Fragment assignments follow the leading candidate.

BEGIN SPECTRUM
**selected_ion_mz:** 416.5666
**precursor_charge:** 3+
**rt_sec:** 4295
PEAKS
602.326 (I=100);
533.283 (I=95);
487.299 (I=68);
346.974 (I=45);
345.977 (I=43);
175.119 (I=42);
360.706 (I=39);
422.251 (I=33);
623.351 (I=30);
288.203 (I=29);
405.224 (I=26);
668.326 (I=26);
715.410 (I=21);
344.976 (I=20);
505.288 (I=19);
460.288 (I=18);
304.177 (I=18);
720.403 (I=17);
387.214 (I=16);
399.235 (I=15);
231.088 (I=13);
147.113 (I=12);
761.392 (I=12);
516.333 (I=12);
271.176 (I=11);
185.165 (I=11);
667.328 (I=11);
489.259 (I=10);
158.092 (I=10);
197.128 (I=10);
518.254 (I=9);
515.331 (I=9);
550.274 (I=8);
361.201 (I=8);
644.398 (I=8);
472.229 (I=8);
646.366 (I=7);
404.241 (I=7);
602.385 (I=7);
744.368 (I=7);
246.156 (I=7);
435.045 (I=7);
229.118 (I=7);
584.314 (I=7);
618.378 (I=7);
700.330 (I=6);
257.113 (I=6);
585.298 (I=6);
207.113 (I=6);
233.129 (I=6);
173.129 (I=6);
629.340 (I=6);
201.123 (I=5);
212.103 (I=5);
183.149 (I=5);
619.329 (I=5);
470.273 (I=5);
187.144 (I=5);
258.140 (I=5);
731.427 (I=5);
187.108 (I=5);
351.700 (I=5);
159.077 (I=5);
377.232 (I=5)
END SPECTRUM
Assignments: 158.092 y1-NH3, 175.119 y1, 201.123 internal LD-CO, 229.118 internal LD, 258.140 b4-H2O++, 271.176 y2-NH3, 288.203 y2, 304.177 b2, 377.232 a3, 387.214 b3-H2O, 399.235 y3-NH3, 405.224 b3, 470.273 y4-NH3, 487.299 y4, 505.288 a4, 533.283 b4, 584.314 y5-H2O, 585.298 y5-NH3, 602.326 y5, 629.340 b5-NH3, 646.366 b5, 715.410 y6, 744.368 b6-NH3, 761.392 b6
Peptide: RFTQLDAQLR
Confidence: 99%
Modifications: none | Molecular formula: C54H90N18O16 | Mass error: -0.2 ppm | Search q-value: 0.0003 | Taxon: Mus musculus | Neutral mass: 1246.678 Da

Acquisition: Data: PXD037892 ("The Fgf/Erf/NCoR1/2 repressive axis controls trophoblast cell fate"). The sample originates from Mus musculus. Sample details: strain: TSGFP trophoblast stem cell line; material: trophoblast stem cells; genotype: Tbl1x-3xFlag overexpression; treatment: PD0325901; dose: 3 µM; extract: anti-FLAG co-immunoprecipitation of nuclear extract, on-bead digest; method: Orbitrap Fusion Lumos. The proteins underwent trypsin digestion. Which fragmentation method? HCD.